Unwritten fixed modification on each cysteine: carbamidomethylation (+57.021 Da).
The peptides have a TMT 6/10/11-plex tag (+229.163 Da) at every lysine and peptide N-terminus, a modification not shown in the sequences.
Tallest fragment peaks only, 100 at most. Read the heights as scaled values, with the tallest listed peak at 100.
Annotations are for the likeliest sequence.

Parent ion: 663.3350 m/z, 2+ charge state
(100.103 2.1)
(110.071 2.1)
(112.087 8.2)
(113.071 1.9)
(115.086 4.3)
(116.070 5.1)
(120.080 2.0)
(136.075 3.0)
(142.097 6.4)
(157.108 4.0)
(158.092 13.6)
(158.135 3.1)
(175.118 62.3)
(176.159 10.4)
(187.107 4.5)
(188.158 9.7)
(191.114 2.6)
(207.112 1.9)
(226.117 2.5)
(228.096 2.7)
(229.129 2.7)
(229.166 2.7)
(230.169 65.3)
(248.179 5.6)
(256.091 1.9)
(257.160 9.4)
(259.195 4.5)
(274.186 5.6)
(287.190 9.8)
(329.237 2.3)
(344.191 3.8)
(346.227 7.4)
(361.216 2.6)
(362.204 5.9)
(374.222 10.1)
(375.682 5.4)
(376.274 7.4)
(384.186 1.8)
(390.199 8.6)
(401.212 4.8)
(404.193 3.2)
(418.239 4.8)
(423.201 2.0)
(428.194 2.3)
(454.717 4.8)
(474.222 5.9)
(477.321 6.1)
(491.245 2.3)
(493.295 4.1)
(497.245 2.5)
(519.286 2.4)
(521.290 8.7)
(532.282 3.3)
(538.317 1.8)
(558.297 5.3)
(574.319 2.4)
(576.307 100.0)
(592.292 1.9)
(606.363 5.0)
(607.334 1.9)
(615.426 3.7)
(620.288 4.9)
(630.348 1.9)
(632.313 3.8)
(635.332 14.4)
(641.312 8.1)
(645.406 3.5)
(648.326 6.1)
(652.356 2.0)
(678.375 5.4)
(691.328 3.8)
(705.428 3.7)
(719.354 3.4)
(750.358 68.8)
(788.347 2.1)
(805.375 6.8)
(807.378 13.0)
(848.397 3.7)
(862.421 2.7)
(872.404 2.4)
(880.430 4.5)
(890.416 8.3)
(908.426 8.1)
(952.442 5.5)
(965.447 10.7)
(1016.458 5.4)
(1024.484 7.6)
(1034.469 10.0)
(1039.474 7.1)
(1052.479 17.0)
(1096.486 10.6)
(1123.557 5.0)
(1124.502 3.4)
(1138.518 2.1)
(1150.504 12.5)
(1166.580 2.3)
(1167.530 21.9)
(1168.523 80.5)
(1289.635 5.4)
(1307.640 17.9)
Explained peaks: R-NH3 immonium at 112.087; F immonium at 120.080; y1-H2O at 157.108; y1-NH3 at 158.092; y1 at 175.118; int(SV) at 187.107; cleaved tag at 230.169; y2-NH3 at 257.160; a1 at 259.195; y2 at 274.186; b1 at 287.190; y3-NH3 at 344.191; a2 at 346.227; y3 at 361.216; b2 at 374.222; y4-NH3 at 401.212; y4 at 418.239; a3 at 493.295; y5 at 519.286; b3 at 521.290; y6-H2O at 558.297; y6 at 576.307; a4 at 607.334; b4 at 635.332; y7 at 691.328; b5 at 750.358; y8-NH3 at 788.347; y8 at 805.375; b6 at 807.378; a7 at 880.430; b7-H2O at 890.416; b7 at 908.426; y9 at 952.442; b8 at 965.447; a9 at 1024.484; b9-H2O at 1034.469; y10 at 1039.474; b9 at 1052.479
Peptide: GSFNDGTGSVR
Probability correct: 0.99
Modifications: only the fixed ones
Formula: C52[13C]4H89N16[15N]O20
Mass error: -1.5 ppm
Explained intensity: 59%
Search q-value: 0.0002
Protein: Uncharacterized protein (NEMVEDRAFT_v1g161775, A7RR66)
Location: 103-113
Residues whose order the peaks leave open: none

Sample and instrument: The origin of the sample is Nematostella vectensis. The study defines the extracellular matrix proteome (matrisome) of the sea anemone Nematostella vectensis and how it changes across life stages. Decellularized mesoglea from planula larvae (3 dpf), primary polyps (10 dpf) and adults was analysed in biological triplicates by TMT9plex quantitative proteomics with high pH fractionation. Sample details: material: decellularized mesoglea (extracellular matrix). Cleavage enzyme: trypsin. Acquisition instrument: Q Exactive.